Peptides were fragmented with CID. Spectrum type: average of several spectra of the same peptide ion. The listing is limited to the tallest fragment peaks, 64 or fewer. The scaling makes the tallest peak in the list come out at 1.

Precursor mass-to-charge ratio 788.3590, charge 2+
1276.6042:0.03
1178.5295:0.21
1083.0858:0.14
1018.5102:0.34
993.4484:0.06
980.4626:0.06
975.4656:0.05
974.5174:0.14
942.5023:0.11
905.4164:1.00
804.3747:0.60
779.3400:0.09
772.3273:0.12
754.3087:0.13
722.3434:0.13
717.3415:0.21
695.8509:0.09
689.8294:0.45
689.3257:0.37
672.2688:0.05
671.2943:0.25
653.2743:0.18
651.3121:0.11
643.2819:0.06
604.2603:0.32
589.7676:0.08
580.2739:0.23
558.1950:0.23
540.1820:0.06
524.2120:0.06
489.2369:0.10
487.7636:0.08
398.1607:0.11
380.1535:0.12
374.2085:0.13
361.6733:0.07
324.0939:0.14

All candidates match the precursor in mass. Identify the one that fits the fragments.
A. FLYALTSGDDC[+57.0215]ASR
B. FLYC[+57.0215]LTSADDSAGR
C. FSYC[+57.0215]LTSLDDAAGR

Answer: C (FSYC[+57.0215]LTSLDDAAGR). Matched b and y ions per candidate: 0 for A, 0 for B and 12 for C.

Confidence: 99%
Marked peaks: 905.4164 -> y(9) | 804.3747 -> y(8) | 1018.5102 -> y(10) | 604.2603 -> y(6) | 558.1950 -> b(4) | 717.3415 -> y(7) | 1178.5295 -> y(11) | 653.2743 -> b(5)-18 | 324.0939 -> int. YC[+57.0215] | 754.3087 -> b(6)-18 | 374.2085 -> y(4) | 380.1535 -> b(3)-18 | 772.3273 -> b(6) | 398.1607 -> b(3) | 489.2369 -> y(5) | 779.3400 -> precursor-18(2+) | 589.7676 -> y(11)(2+) | 540.1820 -> b(4)-18 | 524.2120 -> int. SYC[+57.0215]L